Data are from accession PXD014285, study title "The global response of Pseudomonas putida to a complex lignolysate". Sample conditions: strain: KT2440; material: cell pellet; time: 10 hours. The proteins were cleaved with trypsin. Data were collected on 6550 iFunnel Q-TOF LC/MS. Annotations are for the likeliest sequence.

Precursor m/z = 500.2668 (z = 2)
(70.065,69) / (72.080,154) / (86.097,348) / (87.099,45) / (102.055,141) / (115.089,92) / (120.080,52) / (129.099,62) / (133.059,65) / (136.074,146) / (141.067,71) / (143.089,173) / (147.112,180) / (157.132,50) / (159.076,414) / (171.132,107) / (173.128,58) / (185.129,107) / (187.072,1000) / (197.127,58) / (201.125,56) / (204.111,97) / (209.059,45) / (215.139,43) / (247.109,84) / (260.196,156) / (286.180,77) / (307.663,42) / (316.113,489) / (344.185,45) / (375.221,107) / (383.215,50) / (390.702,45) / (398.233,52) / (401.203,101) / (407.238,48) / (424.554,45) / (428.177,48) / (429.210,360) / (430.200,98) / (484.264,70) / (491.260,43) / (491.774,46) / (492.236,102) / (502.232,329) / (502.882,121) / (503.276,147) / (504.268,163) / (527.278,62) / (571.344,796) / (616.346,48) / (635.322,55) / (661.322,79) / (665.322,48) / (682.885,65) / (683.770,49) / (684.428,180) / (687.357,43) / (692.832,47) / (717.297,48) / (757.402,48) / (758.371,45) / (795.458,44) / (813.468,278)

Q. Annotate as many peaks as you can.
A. {"y1": 147.112, "y2": 260.196, "y3": 375.221, "y5": 571.344, "y6": 684.428, "y7": 813.468, "y7++": 407.238, "b2": 187.072, "b3": 316.113, "y7-H2O": 795.458, "y7-H2O++": 398.233, "a2": 159.076, "precursor-H2O++": 491.260, "int PV": 197.127, "Imm-P": 70.065, "Imm-V": 72.080, "Imm-L/I": 86.097, "Imm-E": 102.055, "Imm-L/I isotope": 87.099}

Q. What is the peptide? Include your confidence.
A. GEELPVDLK (confidence 99%)

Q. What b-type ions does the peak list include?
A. b2 and b3.

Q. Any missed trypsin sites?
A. None were missed.